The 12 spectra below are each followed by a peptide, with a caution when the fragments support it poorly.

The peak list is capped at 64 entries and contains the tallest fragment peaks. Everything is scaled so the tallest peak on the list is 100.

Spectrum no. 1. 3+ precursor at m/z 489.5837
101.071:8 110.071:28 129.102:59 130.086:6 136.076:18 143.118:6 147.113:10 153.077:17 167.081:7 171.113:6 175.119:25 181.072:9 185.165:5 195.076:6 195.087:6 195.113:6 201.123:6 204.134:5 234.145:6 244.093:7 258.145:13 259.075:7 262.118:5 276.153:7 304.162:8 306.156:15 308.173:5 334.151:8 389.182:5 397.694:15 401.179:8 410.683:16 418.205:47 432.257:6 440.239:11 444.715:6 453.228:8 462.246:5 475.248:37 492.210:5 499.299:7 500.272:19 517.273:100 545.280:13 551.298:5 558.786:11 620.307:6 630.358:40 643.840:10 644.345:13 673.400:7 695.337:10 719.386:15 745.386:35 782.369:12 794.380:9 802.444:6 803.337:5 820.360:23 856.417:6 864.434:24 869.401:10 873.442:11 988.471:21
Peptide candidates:
#1 [+42.0106]-HGIKDQDIVNER via the M+1 peak | 99%
Residues the ladder does not order: G2-I3
Interpreted peaks: immonium Q (101.071), immonium H (110.071), internal-GI-CO (143.118), internal-GI (171.113), y1 (175.119), internal-DQ (244.093), y2 (304.162), y3-NH3 (401.179), y3 (418.205), y4 (517.273), y9++ (558.786), y5 (630.358), y11++ (643.840), y11++ iso1 (644.345), y6 (745.386), y7-NH3 (856.417), y7 (873.442), y8 (988.471)

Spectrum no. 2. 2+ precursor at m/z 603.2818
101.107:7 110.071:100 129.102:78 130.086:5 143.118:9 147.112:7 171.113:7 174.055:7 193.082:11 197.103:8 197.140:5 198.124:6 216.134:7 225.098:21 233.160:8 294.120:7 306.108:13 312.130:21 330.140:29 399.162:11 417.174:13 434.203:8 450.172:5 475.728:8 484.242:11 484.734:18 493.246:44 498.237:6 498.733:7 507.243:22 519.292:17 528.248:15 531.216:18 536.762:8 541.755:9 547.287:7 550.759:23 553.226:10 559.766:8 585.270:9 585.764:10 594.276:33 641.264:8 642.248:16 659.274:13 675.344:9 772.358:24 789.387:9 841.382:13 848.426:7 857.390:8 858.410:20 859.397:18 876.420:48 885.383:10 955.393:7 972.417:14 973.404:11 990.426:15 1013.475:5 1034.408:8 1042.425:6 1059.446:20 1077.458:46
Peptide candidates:
#1 KEY[+79.9663]LKDN[+0.9840]SK | 90%
Precursor error: +9.4 ppm | Residues the ladder does not order: E2-D6
Interpreted peaks: a1 (101.107), y1-H2O (129.102), y1-NH3 (130.086), y1 (147.112), y2-H2O (216.134), parent-H2O++ (594.276), b6 (857.390), b7-NH3 (955.393), b7 (972.417), b7 iso1 (973.404), b8-NH3 (1042.425), b8 (1059.446), y8 (1077.458)

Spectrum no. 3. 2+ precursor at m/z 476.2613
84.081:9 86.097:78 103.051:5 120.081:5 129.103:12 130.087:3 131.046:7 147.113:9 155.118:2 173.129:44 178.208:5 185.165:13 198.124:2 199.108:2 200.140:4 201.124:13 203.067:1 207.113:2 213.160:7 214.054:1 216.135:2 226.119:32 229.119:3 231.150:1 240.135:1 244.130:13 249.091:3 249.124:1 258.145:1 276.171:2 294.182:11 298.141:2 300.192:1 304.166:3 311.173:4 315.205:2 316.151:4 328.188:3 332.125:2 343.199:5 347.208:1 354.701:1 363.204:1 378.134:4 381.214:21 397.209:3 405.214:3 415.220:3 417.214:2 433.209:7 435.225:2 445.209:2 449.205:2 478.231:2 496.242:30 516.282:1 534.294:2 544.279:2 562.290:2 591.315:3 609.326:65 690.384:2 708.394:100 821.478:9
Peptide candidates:
#1 [+42.0106]-SIVIDSFK via the M+1 peak | 90%
Residues the ladder does not order: none
Interpreted peaks: immonium K-NH3 (84.081), immonium L/I (86.097), immonium F (120.081), y1-H2O (129.103), y1-NH3 (130.087), y1 (147.113), internal-IV-CO (185.165), internal-ID-CO (201.124), internal-DS (203.067), internal-IV (213.160), internal-ID (229.119), y2-H2O (276.171), y2 (294.182), internal-IDS-H2O (298.141), internal-IDS (316.151), internal-VID (328.188), y6++ (354.701), y3-H2O (363.204), y3 (381.214), internal-VIDS (415.220), y4-H2O (478.231), y4 (496.242), y5-H2O (591.315), y5 (609.326), y6-H2O (690.384), y6 (708.394), y7 (821.478)

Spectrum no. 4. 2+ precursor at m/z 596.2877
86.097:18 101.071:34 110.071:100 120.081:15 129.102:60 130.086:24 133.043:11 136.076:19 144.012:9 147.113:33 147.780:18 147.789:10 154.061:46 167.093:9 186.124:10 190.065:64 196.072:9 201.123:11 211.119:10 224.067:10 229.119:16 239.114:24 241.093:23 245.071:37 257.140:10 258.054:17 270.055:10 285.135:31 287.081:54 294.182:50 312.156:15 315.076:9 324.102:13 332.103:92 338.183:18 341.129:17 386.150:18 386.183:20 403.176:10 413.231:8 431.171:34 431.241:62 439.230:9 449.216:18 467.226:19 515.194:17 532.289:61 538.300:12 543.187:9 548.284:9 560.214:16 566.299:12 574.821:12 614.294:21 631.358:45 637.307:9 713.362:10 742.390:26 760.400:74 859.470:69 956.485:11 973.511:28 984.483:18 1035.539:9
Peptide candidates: not identified

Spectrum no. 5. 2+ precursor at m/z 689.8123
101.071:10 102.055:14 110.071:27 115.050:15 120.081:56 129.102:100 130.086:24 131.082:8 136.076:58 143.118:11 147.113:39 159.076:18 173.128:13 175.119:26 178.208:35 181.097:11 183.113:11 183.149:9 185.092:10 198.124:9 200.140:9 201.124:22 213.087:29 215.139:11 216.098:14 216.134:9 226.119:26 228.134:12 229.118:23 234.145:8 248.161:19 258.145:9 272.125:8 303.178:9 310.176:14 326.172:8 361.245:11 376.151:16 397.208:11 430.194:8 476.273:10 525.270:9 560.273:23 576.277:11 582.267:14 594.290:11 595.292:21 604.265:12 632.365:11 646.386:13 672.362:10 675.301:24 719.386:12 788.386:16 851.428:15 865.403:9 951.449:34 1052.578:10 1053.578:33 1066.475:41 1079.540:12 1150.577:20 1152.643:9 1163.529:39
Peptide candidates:
#1 [+42.0106]-ATPDYIDYSYK via the M+1 peak | 99%
Residues the ladder does not order: A1-T2
Interpreted peaks: y1-H2O (129.102), y1-NH3 (130.086), immonium Y (136.076), y1 (147.113), y2 (310.176), internal-PDY (376.151), y3 (397.208), y4 (560.273), y9++ (582.267), internal-PDYID (604.265), y5 (675.301), y6 (788.386), y7 (951.449), y8 (1066.475), y9 (1163.529)

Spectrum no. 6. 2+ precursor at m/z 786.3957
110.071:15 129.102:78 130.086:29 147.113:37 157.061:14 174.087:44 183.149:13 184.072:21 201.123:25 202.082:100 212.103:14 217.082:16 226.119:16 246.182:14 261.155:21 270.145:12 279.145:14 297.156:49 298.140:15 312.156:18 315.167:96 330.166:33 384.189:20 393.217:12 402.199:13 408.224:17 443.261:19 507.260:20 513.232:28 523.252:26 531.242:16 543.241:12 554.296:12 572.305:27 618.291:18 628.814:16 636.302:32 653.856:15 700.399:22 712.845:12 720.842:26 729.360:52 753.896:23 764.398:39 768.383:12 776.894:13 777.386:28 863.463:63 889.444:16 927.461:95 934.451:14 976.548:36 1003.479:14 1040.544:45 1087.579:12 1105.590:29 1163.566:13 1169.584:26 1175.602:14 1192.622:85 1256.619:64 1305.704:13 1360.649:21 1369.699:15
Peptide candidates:
#1 NSLSEIYKENM[+15.9949]VK via the M+1 peak | 99%
Residues the ladder does not order: N1-S2
Interpreted peaks: y1-H2O (129.102), y1-NH3 (130.086), y1 (147.113), a2 (174.087), b2-H2O (184.072), internal-SL (201.123), b2 (202.082), internal-SE (217.082), y2 (246.182), b3-H2O (297.156), b3-NH3 (298.140), internal-LSE-H2O (312.156), b3 (315.167), internal-LSE (330.166), b4-H2O (384.189), y3 (393.217), b4 (402.199), y4-CH4SO (443.261), y4 (507.260), b5-H2O (513.232), b5 (531.242), y5-CH4SO (572.305), y5-H2O (618.291), y10++ (628.814), y5 (636.302), y6-CH4SO (700.399), b12++ (712.845), parent-CH4SO++ (753.896), y6 (764.398), parent-H2O++ (776.894), parent-NH3++ (777.386), y7-CH4SO (863.463), y7 (927.461), y8-CH4SO (976.548), y8 (1040.544), y9-CH4SO (1105.590), y9 (1169.584), y10-CH4SO (1192.622), y10 (1256.619), y11-CH4SO (1305.704), y11 (1369.699)

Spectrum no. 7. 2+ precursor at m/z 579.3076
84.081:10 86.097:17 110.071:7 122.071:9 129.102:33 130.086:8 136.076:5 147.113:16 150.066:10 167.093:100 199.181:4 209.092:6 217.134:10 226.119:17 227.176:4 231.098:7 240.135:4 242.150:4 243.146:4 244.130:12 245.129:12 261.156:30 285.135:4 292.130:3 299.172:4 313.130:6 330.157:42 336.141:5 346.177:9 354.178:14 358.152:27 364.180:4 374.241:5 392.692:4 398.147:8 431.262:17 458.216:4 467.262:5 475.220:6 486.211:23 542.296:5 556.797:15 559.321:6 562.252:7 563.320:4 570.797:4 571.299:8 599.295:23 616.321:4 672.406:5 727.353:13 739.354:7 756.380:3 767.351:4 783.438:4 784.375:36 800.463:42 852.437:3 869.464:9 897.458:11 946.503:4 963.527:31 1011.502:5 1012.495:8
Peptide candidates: not identified

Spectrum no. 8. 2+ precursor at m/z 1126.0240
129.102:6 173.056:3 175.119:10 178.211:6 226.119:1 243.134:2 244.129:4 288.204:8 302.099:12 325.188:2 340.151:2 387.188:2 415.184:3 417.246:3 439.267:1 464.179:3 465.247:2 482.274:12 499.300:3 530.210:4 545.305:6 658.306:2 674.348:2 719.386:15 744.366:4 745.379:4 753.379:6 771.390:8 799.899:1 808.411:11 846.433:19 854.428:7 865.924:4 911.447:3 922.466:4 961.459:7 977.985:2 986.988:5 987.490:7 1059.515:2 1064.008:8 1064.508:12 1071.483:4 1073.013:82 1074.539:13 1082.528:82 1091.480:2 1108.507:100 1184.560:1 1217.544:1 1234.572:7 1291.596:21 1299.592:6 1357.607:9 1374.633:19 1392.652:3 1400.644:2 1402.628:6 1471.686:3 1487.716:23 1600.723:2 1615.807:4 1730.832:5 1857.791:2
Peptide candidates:
#1 GDELDK[+42.0106]IM[+15.9949]GC[+57.0215]IDTAEQEIR | 70%
#2 [+42.0106]-GDELDKIM[+15.9949]GC[+57.0215]IDTAEQEIR | 20%
Localization is not certain.
Interpreted peaks (best match): b2 (173.056), y1 (175.119), y2 (288.204), b3 (302.099), a4 (387.188), b4 (415.184), y3 (417.246), b5 (530.210), y4 (545.305), y5 (674.348), y6 (745.379), y7 (846.433), y8 (961.459), y9 (1074.539), y10-NH3 (1217.544), y10 (1234.572), y11 (1291.596), y12-CH4SO (1374.633), y13-CH4SO (1487.716)

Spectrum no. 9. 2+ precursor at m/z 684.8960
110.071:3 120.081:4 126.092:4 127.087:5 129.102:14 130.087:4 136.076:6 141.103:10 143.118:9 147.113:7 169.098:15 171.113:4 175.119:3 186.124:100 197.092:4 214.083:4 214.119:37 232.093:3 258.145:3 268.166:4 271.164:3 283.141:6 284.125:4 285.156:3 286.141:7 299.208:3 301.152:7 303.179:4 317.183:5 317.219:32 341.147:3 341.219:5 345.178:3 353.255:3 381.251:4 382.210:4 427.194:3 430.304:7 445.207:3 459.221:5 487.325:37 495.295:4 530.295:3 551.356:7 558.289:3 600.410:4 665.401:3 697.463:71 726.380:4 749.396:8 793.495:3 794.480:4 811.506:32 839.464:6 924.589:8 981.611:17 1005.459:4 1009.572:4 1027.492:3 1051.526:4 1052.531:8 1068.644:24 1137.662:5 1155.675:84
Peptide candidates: unknown

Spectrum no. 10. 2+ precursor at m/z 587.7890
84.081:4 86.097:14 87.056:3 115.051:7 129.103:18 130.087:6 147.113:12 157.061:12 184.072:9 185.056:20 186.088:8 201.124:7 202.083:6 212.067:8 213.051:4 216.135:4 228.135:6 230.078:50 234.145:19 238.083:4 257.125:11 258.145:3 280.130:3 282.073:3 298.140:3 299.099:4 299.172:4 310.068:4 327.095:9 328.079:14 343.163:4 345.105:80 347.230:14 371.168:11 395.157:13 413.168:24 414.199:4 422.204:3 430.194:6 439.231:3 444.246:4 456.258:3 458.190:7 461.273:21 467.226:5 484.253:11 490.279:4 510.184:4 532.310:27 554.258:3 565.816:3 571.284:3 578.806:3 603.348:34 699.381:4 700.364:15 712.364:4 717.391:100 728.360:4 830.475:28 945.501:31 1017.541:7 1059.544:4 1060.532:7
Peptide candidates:
#1 NN[+0.9840]DIQDIVDK | 65%
#2 N[+0.9840]NDIQDIVDK | 25%
Localization is not certain.
Interpreted peaks (best match): immonium K-NH3 (84.081), immonium L/I (86.097), a1 (87.056), y1-H2O (129.103), y1-NH3 (130.087), y1 (147.113), a2 (202.083), b2-H2O (212.067), b2-NH3 (213.051), b2 (230.078), b3-H2O (327.095), b3-NH3 (328.079), b3 (345.105), a4 (430.194), b4 (458.190), y6-H2O (699.381), y6-NH3 (700.364), y6 (717.391), y7 (830.475), y8 (945.501), y9 (1060.532)

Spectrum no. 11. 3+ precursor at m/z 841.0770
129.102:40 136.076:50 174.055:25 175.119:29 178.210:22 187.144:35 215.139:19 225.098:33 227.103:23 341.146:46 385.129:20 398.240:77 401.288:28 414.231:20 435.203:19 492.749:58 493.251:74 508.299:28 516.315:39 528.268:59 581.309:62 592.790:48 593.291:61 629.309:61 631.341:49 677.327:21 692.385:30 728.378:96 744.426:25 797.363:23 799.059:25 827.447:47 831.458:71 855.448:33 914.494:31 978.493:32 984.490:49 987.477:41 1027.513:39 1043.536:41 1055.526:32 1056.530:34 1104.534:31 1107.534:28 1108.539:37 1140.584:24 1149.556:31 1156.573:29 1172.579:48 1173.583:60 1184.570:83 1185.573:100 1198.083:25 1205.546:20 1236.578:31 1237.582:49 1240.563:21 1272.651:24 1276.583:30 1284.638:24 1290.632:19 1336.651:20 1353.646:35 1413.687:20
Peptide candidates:
#1 HRITPSYEAEVEEM[+15.9949]SIDDIIR via the M+2 peak | 99%
Residues the ladder does not order: H1-T4, P5-S6
Interpreted peaks: immonium Y (136.076), y1 (175.119), y3 (401.288), b8++ (492.749), b8++ iso1 (493.251), b4 (508.299), y4 (516.315), b9++ (528.268), b10++ (592.790), b10++ iso1 (593.291), y5 (631.341), b6 (692.385), y6 (744.426), a7 (827.447), y7 (831.458), b7 (855.448), y8-CH4SO (914.494), y8 (978.493), b8 (984.490), y9-CH4SO (1043.536), b9 (1055.526), b9 iso1 (1056.530), y9 (1107.534), y9 iso1 (1108.539), a10 (1156.573), y10-CH4SO (1172.579), y10-CH4SO iso1 (1173.583), b10 (1184.570), b10 iso1 (1185.573), y10 (1236.578), y10 iso1 (1237.582)

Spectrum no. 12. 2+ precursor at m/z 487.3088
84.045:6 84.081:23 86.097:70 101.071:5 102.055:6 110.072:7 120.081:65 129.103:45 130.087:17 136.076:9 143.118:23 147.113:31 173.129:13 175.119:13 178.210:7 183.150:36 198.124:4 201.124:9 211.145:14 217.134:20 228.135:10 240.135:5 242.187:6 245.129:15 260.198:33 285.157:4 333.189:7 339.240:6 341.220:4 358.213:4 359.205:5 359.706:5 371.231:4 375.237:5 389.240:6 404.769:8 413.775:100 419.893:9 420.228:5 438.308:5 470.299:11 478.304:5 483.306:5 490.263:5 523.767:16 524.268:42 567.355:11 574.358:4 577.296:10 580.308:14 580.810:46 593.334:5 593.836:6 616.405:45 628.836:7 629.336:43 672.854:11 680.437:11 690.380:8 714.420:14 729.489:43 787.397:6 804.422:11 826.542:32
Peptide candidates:
#1 KDILKN[+0.9840]IK via the M+1 peak | 99%
Residues the ladder does not order: K1-D2, K5-N6
Interpreted peaks: immonium K-NH3 (84.081), immonium L/I (86.097), y1-H2O (129.103), y1-NH3 (130.087), y1 (147.113), y2-H2O (242.187), y2 (260.198), b4 (470.299), y5 (616.405), y6 (729.489)

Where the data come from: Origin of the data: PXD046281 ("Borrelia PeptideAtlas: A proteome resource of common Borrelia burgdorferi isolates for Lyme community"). Organism: Borreliella burgdorferi.